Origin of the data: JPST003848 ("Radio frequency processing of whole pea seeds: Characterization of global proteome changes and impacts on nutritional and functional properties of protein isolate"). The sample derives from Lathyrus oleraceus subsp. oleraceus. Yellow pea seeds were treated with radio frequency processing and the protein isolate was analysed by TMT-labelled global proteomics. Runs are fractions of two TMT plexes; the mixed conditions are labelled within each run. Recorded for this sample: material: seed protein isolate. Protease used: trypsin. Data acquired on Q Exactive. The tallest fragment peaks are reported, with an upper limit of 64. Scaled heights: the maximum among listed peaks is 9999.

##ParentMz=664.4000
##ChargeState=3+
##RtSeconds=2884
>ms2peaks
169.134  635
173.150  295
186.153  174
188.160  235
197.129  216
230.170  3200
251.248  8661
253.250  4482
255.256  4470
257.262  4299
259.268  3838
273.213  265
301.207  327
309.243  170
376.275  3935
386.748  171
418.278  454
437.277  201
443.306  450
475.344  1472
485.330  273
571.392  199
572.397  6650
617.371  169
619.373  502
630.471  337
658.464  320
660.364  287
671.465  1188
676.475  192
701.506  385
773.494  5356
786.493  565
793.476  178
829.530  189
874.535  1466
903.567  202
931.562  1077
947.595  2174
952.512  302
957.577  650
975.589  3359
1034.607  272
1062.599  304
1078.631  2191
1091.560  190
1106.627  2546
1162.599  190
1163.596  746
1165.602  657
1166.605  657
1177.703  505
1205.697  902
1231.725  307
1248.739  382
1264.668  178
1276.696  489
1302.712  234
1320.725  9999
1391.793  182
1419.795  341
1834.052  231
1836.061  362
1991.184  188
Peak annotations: VP-28 internal (169.13); VP internal (197.13); intact tag (230.17); a1 (273.21); b1 (301.21); y1 (376.28); y2 (475.34); y3 (572.40); a2 (630.47); b2 (658.46); y4 (671.47); b3 (773.49); y5 (786.49); b4 (874.54); a5 (947.60); b5-18 (957.58); b5 (975.59); a6 (1078.63); b6 (1106.63); a7 (1177.70); b7 (1205.70); b8-18 (1302.71); b8 (1320.73); a9 (1391.79); b9 (1419.80); parent (1991.18)
Candidate: [TMT6plex]-AK[TMT6plex]DTTMVDVPVK[TMT6plex]
Est. probability: 99%
Mods: a TMT 6/10/11-plex tag on the N-terminus, a TMT 6/10/11-plex tag on K2 and a TMT 6/10/11-plex tag on K12
Precursor mass error: +2.0 ppm
Share of listed intensity explained: 57%
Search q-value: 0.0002
Organism: Pisum sativum
Order taken from the database: none